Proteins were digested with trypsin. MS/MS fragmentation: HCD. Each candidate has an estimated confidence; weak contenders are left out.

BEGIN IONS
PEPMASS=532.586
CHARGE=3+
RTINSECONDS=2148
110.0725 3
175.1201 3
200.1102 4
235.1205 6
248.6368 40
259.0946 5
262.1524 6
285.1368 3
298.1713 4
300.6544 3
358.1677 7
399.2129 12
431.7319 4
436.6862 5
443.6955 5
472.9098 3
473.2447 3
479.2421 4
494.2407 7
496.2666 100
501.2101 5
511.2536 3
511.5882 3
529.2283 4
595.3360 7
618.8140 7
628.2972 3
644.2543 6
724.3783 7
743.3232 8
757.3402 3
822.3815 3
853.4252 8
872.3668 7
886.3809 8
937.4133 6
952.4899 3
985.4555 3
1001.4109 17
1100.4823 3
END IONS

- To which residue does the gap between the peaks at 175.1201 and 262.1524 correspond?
  They sit 87.0323 apart, and that matches serine (S) (residue mass 87.0320).

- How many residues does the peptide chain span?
  It has 13 residues.

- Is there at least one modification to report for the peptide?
  Yes, oxidation on M3.

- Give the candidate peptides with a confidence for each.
  DPM[+15.9949]HFVEEVPHSR
Confidence in the match: 0.99

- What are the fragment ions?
  175.1201 y1; 262.1524 y2; 399.2129 y3; 200.1102 y3^2+; 496.2666 y4; 248.6368 y4^2+; 595.3360 y5; 298.1713 y5^2+; 724.3783 y6; 853.4252 y7; 952.4899 y8; 618.8140 y10^2+; 494.2407 y12^3+; 644.2543 b5; 743.3232 b6; 872.3668 b7; 436.6862 b7^2+; 1001.4109 b8; 501.2101 b8^2+; 1100.4823 b9; 479.2421 y4-NH3; 937.4133 b8-CH4SO; 511.2536 prec-CH4SO^3+; 235.1205 int(PH); 259.0946 int(EE); 285.1368 int(HF); 529.2283 int(PM[+15.9949]HF); 628.2972 int(PM[+15.9949]HFV); 757.3402 int(PM[+15.9949]HFVE); 110.0725 imm(H); 511.5882 prec-CH4SO^3+ isotope